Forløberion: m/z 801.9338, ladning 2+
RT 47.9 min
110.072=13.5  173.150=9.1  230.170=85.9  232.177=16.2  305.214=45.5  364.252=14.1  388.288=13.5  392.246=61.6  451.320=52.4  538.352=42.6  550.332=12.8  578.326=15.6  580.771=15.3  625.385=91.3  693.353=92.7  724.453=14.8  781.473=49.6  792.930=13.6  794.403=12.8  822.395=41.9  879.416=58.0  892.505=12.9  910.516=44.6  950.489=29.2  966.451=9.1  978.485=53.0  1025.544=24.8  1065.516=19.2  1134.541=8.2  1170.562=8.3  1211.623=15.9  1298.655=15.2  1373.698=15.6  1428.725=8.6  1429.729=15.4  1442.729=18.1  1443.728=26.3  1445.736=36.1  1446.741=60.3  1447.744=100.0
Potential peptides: {"[TMTpro]-SWDEGVSSK[TMTpro]": "firm, 99%"}
Error: -1.0 ppm | Explained intensity: 64% | Bond coverage: 8 of 8 | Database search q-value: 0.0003 | Precursor neutral mass: 1601.853 Da | Residues the ladder does not order: none
Peak annotations: y1 451.320, y2 538.352, y3 625.385, y4 724.453, y5 781.473, y6 910.516, y7 1025.544, y8 1211.623, b1 392.246, b2 578.326, b3 693.353, b4 822.395, b5 879.416, b6 978.485, b7 1065.516, y6-H2O 892.505, b8-H2O 1134.541, a1 364.252, a2 550.332, a4 794.403, a6 950.489, precursor-H2O++ 792.930, cleaved tag 305.214

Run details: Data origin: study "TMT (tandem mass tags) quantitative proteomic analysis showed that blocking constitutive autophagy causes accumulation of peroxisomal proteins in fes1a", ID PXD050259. Sample from Arabidopsis thaliana. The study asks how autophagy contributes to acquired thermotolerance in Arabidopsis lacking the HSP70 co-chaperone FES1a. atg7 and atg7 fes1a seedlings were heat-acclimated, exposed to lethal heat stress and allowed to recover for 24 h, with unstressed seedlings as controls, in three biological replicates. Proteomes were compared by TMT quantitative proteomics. Protease used: trypsin. Spectra were recorded on Q Exactive HF using HCD fragmentation.